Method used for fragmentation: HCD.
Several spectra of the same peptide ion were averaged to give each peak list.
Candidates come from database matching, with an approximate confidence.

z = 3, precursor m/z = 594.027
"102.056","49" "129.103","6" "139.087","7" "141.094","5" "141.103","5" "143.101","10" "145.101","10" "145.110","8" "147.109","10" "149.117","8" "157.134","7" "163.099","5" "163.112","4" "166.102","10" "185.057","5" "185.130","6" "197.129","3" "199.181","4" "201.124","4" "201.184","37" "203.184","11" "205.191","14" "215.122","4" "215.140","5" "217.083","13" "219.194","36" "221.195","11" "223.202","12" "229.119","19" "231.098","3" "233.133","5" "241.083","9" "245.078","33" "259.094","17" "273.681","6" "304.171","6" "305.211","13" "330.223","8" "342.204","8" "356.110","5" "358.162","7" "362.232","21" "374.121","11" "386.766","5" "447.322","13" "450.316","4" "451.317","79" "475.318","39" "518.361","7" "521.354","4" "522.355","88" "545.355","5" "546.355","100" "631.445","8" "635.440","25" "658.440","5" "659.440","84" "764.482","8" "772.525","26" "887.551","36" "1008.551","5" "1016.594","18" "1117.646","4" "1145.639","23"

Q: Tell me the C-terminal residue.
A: Lysine, K.

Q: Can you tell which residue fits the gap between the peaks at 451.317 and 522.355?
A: A residue mass of 71.037, that of alanine (A), matches the observed gap of 71.038.

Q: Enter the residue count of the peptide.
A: Number of residues: 11.

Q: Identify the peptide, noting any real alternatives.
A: [+304.2054]-GLALLDEELAK[+304.2054] [0.99]

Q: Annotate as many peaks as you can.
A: immonium E = 102.056; internal LA-CO = 157.134; internal LA = 185.130; internal LD-CO = 201.124; internal DE-CO = 217.083; internal LD = 229.119; internal EE-CO = 231.098; internal EE-H2O = 241.083; internal DE = 245.078; internal EE = 259.094; tag ion = 305.211; internal LLD = 342.204; internal DEE-H2O = 356.110; internal LDE = 358.162; b1 = 362.232; internal DEE = 374.121; a2 = 447.322; y1 = 451.317; b2 = 475.318; a3 = 518.361; y2 = 522.355; b3 = 546.355; a4 = 631.445; y3 = 635.440; b4 = 659.440; y4 = 764.482; b5 = 772.525; b6 = 887.551; y6 = 1008.551; b7 = 1016.594; a8 = 1117.646; b8 = 1145.639

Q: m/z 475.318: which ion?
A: m/z 475.318 is labelled b2, which refers to the first 2 residues (GL), charge 1+.

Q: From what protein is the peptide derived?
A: Alanine--tRNA ligase (alaS, P00957), residues 374 to 384.

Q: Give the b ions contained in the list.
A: b1, b2, b3, b4, b5, b6, b7 and b8.

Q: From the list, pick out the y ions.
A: y1, y2, y3, y4 and y6.